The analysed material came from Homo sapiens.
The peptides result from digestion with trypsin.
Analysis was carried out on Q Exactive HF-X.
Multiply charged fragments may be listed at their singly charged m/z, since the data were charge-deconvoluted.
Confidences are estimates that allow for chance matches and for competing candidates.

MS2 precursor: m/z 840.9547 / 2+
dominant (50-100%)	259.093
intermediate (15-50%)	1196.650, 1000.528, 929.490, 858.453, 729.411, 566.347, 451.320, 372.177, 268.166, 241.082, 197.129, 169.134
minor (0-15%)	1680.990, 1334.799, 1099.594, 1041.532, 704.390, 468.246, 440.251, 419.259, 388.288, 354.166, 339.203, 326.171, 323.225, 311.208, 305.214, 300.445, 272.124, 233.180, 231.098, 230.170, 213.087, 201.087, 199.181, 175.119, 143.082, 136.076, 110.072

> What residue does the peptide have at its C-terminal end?
The residue is lysine (K).

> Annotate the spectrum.
136.076 -> immonium Y | 143.082 -> int AA | 169.134 -> int PV-CO | 197.129 -> int PV | 201.087 -> int AE | 231.098 -> a2 | 241.082 -> b2-H2O | 259.093 -> b2 | 268.166 -> int PVA | 272.124 -> int AAE | 305.214 -> whole tag | 339.203 -> int PVAA | 354.166 -> b3-H2O | 372.177 -> b3 | 451.320 -> y1 | 468.246 -> int PVAAE | 566.347 -> y2 | 729.411 -> y3 | 858.453 -> y4 | 929.490 -> y5 | 1000.528 -> y6 | 1099.594 -> y7 | 1196.650 -> y8

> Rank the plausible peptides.
EEIIPVAAEYDK[TMTpro] 0.99

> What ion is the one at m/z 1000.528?
The peak at m/z 1000.528 is the ion y6, which here means the last 6 residues (AAEYDK), charge 1+.

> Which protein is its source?
Medium-chain specific acyl-CoA dehydrogenase, mitochondrial (ACADM, P11310), residues 58 to 69.

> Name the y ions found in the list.
y1, y2, y3, y4, y5, y6, y7 and y8.

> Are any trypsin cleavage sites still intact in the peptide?
The peptide contains none.